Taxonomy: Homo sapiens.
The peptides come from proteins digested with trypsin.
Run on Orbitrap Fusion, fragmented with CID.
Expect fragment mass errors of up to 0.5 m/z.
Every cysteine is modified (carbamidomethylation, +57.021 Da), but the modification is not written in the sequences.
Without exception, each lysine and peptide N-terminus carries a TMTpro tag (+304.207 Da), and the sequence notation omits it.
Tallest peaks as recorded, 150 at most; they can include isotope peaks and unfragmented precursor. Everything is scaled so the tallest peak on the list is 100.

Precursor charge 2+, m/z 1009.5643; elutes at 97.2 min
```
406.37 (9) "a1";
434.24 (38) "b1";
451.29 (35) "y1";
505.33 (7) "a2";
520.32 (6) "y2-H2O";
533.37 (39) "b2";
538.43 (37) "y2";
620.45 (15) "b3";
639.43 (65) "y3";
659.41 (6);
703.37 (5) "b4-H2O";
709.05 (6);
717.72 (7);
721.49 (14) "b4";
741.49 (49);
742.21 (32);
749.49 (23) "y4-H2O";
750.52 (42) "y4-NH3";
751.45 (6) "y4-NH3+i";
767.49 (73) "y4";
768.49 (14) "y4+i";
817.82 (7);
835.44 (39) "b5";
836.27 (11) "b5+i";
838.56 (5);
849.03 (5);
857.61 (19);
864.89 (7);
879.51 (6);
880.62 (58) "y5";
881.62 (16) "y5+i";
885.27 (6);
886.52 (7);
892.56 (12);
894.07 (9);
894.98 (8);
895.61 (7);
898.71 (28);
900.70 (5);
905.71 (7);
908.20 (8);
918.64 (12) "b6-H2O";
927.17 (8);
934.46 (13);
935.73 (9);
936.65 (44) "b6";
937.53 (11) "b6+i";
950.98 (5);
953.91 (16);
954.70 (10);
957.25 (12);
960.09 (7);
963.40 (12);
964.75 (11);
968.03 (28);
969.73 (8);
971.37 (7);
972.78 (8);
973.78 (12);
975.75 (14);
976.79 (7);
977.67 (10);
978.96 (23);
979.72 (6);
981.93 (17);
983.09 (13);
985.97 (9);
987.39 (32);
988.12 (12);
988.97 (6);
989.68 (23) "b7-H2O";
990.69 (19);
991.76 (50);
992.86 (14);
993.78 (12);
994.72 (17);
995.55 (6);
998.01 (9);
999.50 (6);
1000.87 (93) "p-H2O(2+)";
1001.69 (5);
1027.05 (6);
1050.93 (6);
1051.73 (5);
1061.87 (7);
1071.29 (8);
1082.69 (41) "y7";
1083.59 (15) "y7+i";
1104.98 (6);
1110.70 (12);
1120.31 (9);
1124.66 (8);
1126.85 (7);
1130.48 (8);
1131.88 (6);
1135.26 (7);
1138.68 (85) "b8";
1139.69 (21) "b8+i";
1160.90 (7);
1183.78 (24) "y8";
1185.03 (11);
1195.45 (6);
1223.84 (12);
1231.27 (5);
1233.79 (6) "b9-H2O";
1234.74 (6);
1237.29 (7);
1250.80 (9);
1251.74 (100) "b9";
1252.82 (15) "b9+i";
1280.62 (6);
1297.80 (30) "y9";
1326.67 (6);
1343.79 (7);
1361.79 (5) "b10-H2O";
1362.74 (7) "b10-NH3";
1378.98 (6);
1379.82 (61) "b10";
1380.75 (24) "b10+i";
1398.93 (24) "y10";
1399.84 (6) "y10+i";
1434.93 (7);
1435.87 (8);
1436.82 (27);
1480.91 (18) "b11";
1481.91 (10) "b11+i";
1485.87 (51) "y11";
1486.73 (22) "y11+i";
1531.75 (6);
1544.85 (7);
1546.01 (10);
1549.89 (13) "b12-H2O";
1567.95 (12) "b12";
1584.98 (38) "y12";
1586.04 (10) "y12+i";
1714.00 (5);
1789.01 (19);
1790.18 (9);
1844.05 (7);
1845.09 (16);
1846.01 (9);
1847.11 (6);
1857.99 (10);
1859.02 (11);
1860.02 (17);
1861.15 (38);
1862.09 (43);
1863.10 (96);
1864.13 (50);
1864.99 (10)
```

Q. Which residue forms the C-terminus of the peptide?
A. Residue: lysine (K).

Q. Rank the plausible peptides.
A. EVSTNTAMIQTSK 0.99

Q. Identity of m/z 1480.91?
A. What appears at m/z 1480.91 is b11, namely the first 11 residues (EVSTNTAMIQT), charge 1+.